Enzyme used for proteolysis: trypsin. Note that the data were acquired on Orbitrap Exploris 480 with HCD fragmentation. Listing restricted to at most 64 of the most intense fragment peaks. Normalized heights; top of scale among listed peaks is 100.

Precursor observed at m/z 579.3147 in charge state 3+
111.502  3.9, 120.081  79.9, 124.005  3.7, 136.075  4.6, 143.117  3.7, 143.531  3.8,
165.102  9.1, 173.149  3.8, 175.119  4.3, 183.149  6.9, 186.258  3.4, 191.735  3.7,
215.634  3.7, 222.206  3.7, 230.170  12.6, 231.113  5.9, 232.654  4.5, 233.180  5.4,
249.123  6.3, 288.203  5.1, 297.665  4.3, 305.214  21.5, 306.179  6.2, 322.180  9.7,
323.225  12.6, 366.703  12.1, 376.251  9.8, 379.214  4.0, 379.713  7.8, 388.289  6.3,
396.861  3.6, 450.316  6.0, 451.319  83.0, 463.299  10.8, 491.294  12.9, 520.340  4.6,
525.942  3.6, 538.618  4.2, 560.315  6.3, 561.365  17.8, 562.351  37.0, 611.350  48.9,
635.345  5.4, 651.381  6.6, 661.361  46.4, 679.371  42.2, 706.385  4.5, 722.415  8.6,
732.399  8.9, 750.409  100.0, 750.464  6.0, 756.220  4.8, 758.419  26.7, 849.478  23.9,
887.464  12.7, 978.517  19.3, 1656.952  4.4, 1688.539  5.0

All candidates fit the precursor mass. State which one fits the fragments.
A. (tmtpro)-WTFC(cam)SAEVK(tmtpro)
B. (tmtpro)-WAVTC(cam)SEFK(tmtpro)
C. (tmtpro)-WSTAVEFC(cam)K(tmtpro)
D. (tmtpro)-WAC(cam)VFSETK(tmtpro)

Select C ((tmtpro)-WSTAVEFC(cam)K(tmtpro)). Number of matched b and y ions: 3 for A, 2 for B, 11 for C and 2 for D.

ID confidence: firm
Fragment matches: 120.081 [imm(F)] | 297.665 [y2-NH3++] | 305.214 [whole tag] | 306.179 [y2++] | 379.713 [y3++] | 451.319 [y1] | 463.299 [a1] | 491.294 [b1] | 560.315 [b2-H2O] | 611.350 [y2] | 651.381 [a3] | 661.361 [b3-H2O] | 679.371 [b3] | 722.415 [a4] | 732.399 [b4-H2O] | 750.409 [b4] | 758.419 [y3] | 849.478 [b5] | 887.464 [y4] | 978.517 [b6]